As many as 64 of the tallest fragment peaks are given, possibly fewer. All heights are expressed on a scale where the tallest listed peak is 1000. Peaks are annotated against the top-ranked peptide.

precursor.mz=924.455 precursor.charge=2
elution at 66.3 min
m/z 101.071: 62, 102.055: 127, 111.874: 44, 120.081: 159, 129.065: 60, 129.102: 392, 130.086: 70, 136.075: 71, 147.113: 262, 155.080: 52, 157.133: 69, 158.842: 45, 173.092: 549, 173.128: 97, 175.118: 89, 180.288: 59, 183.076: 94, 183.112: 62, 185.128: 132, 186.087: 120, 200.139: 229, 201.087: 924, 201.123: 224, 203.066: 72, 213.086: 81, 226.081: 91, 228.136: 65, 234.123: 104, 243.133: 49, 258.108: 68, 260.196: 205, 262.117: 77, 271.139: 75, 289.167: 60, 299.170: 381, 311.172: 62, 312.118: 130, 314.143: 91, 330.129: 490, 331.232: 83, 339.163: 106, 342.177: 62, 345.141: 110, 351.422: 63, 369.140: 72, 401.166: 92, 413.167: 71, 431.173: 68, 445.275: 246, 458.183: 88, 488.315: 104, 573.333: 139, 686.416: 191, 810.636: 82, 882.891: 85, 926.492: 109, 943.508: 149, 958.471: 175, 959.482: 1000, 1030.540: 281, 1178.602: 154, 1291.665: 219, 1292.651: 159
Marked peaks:
- 147.113: y1 +K
- 260.196: y2 +L
- 331.232: y3 +A
- 445.275: y4 +N
- 573.333: y5 +Q
- 686.416: y6 +L
- 943.508: y8 +QE
- 1030.540: y9 +S
- 1291.665: y11 +NF
- 201.087: b2 +AE
- 330.129: b3 +E
- 401.166: b4 +A
- 458.183: b5 +G
- 129.102: y1-18
- 130.086: y1-17
- 926.492: y8-17
- 183.076: b2-18
- 312.118: b3-18
- 173.092: a2
- 129.065: internal-AG
- 157.133: internal-AL-28
- 185.128: internal-AL
- 186.087: internal-NA
- 234.123: internal-NF-28
- 243.133: internal-EL
- 258.108: internal-QE
- 262.117: internal-NF
- 271.139: internal-GVN
- 299.170: internal-NAL
- 314.143: internal-QNA
- 342.177: internal-AGVN
- 345.141: internal-SQE
- 101.071: imm(Q)
- 102.055: imm(E)
- 120.081: imm(F)
Top hit: AEEAGVNFSQELQNALK [firm]
Modified residues: none; Elemental formula: C79H126N22O29; Theoretical neutral mass: 1846.9061 Da; Intensity explained: 65%; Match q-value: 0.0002; Neutral mass: 1846.895 Da; Order not fixed by the main ion series: A1-E2, N7-F8, Q10-E11

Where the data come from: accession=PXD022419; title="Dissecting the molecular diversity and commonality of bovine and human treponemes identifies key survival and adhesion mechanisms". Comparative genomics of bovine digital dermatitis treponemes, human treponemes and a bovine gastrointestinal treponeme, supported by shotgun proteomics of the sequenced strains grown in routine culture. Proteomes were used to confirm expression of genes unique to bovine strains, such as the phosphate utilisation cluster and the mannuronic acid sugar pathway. Conditions of this sample: material: cell pellet. Enzyme used for proteolysis: trypsin. Data acquired on Q Exactive.